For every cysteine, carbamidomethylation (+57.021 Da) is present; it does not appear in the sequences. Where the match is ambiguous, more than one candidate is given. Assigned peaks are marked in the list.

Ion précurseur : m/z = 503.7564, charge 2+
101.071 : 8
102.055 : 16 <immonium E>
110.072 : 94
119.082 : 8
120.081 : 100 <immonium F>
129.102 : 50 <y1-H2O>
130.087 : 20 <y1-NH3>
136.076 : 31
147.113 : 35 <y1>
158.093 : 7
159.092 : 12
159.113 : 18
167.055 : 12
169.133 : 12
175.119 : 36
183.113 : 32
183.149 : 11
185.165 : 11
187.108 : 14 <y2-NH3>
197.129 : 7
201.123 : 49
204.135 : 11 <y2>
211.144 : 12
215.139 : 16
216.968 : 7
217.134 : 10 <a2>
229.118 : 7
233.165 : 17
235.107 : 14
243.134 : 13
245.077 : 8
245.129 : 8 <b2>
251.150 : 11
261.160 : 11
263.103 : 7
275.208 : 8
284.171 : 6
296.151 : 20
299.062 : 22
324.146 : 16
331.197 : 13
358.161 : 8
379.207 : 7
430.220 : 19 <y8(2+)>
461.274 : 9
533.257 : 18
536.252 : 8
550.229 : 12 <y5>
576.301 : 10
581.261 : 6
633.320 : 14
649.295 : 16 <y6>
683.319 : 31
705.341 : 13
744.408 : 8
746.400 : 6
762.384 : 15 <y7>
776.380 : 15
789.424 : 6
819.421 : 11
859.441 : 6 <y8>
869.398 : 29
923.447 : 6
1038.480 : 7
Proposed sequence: FPLVCGEGK
Match confidence: 0.99
Monoisotopic mass: 1005.4954 Da | Precursor error: +2.9 ppm | Matched intensity: 30% | Cleavages seen: 6 of 8 | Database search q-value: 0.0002 | Source protein: Protein phosphatase 1J (PPM1J, Q5JR12)

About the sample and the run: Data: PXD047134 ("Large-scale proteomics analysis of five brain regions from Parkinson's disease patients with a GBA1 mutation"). Biological source: Homo sapiens. Sample conditions: material: brain tissue; clinical group: idiopathic Parkinson's disease. Proteins were cut into peptides with trypsin. The measurements used Q Exactive HF as the mass spectrometer and HCD for fragmentation.